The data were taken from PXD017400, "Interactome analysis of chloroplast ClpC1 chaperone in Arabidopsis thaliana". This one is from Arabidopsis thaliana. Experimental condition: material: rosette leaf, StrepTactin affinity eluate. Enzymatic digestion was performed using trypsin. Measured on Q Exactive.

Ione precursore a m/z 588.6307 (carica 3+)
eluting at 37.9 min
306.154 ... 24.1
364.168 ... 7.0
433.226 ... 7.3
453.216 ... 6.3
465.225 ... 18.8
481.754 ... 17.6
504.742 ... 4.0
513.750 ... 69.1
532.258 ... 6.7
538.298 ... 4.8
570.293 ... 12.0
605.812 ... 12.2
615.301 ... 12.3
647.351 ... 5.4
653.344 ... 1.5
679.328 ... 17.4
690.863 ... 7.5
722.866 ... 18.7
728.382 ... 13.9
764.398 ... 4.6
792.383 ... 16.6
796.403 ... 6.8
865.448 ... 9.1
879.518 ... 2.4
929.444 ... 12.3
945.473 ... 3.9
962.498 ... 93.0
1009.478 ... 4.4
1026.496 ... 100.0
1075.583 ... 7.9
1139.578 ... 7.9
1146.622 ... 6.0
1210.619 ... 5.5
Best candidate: TAFSFALPHIM[Oxidation]GWNR, 0.99
Modified residues: oxidation on M11 | Theoretical neutral mass: 1762.8613 Da | Precursor error: +5.1 ppm | Matched intensity: 88% | Order not shown by the fragments: T1-A2, S4-F5, I10-M11, G12-R15
Explained peaks:
y7-CH4SO++ 433.226
internal-AFSF 453.216
y7++ 465.225
y8-CH4SO++ 481.754
y8++ 513.750
y4 532.258
y9-CH4SO++ 538.298
y9++ 570.293
y10++ 605.812
y5-CH4SO 615.301
y12-CH4SO++ 690.863
y12++ 722.866
y6-CH4SO 728.382
y13-CH4SO++ 764.398
y6 792.383
y13++ 796.403
y7-CH4SO 865.448
y7 929.444
y8-CH4SO 962.498
y8-NH3 1009.478
y8 1026.496
y9-CH4SO 1075.583
y9 1139.578
y10-CH4SO 1146.622
y10 1210.619